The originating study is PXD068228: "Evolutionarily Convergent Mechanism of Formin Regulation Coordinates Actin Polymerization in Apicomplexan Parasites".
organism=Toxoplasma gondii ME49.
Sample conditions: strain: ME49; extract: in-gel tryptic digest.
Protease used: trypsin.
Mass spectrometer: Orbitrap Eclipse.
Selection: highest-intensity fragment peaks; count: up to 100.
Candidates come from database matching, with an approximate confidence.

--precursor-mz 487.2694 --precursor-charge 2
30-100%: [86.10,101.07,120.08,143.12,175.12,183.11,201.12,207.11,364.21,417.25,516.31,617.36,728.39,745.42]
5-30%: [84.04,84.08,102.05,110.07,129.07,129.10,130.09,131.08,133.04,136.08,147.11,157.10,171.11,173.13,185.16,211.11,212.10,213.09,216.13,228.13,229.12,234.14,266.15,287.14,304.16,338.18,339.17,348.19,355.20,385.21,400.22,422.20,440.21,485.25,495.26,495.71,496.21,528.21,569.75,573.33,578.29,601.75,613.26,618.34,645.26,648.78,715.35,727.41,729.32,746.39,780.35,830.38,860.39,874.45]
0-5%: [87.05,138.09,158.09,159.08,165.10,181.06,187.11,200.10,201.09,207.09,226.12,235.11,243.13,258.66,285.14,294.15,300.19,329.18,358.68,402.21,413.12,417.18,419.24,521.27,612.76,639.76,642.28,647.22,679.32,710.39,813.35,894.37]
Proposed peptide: EVQTVLER [50%]; EVQTVIER [50%]
Leucine and isoleucine cannot be told apart here.
Assigned peaks (top candidate):
- 617.36: y5
- 745.42: y6
- 417.25: y3
- 201.12: a2
- 175.12: y1
- 86.10: imm(L/I)
- 516.31: y4
- 364.21: y6-H2O^2
- 101.07: imm(Q)
- 728.39: y6-NH3
- 84.04: imm(E-H2O)
- 304.16: y2
- 211.11: b2-H2O
- 339.17: b3-H2O
- 727.41: y6-H2O
- 102.05: a1
- 400.22: y3-NH3
- 228.13: int VQ
- 229.12: b2
- 440.21: b4-H2O
- 287.14: y2-NH3
- 258.66: y4^2
- 158.09: y1-NH3
- 243.13: int LE
- 329.18: a3